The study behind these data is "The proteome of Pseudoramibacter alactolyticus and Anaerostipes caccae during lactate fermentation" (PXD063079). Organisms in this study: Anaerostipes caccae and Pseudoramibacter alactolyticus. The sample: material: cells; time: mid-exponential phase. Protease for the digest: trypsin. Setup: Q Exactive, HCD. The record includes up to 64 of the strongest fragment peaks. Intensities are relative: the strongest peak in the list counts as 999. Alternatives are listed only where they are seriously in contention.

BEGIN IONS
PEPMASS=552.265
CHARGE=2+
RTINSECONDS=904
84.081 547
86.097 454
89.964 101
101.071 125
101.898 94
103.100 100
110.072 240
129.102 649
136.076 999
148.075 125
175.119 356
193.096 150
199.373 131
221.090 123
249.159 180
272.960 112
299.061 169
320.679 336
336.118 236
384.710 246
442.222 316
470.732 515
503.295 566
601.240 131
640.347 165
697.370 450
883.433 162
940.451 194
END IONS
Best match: YGDAGHGGITR
Confidence in the match: 99%
Mods: none; Formula: C46H70N16O16; Theoretical neutral mass: 1102.5156 Da; Share of listed intensity explained: 71%; Bonds covered: 7 of 10; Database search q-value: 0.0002; Measured neutral mass: 1102.515 Da; Residues the ladder does not order: G7-T10
Marked peaks: 86.097 -> immonium L/I; 110.072 -> immonium H; 136.076 -> immonium Y; 175.119 -> y1+; 193.096 -> a2+; 221.090 -> b2+; 320.679 -> y6++; 336.118 -> b3+; 384.710 -> y8++; 442.222 -> y9++; 470.732 -> y10++; 503.295 -> y5+; 601.240 -> b6+; 640.347 -> y6+; 697.370 -> y7+; 883.433 -> y9+; 940.451 -> y10+